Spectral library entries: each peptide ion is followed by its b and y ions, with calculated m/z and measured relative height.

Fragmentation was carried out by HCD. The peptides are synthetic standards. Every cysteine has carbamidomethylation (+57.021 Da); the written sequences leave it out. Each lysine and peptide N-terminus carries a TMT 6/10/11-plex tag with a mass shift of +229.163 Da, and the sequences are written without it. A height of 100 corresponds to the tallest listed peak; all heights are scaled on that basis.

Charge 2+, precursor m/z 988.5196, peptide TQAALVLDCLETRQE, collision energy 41
276.119 10 y2
331.218 58 b1
432.220 10 y3
459.276 67 b2
530.314 68 b3
533.268 66 y4
601.351 100 b4
662.310 6 y5
714.435 80 b5
775.394 5 y6
813.503 40 b6
850.964 2 b13^2
926.587 9 b7
935.425 67 y7
1041.614 17 b8
1050.452 8 y8
1163.536 7 y9
1201.645 3 b9
1262.604 6 y10
1375.689 5 y11
1446.726 5 y12
1517.763 5 y13
1645.821 2 y14

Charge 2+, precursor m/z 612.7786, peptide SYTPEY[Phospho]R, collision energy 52
175.119 100 y1
317.202 100 b1
322.626 1 y4^2
418.149 64 y2
480.266 60 b2
581.313 35 b3
644.244 15 y4
745.292 2 y5
807.409 1 b5
908.355 1 y6

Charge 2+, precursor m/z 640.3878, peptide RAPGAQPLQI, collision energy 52
132.102 22 y1
260.160 11 y2
341.714 37 b5^2
386.271 100 b1
405.743 98 b6^2
454.269 19 b7^2
457.308 23 b2
470.297 2 y4
510.811 1 b8^2
554.361 4 b3
611.383 34 b4
682.420 65 b5
810.478 40 b6
907.531 1 b7

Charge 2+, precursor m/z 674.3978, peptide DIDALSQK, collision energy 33
345.197 56 b1
376.276 38 y1
458.281 20 b2
504.334 15 y2
573.308 100 b3
591.366 49 y3
644.345 32 b4
704.450 21 y4
757.429 35 b5
775.488 71 y5
844.461 15 b6
890.514 36 y6
972.520 12 b7
1003.599 28 y7

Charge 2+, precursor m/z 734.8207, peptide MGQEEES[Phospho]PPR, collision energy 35
175.119 22 y1
272.172 7 y2
361.211 17 b1
369.224 100 y3
418.232 5 b2
546.291 8 b3
675.333 17 b4
804.376 23 b5
933.419 11 b6

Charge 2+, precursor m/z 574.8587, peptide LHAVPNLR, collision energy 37
175.119 100 y1
288.203 17 y2
325.713 9 b4^2
343.254 55 b1
402.246 4 y3
403.735 16 y7^2
431.261 8 b6^2
480.313 27 b2
499.299 34 y4
551.350 58 b3
598.367 20 y5
650.419 65 b4
669.404 41 y6
806.463 87 y7
861.514 7 b6
974.598 8 b7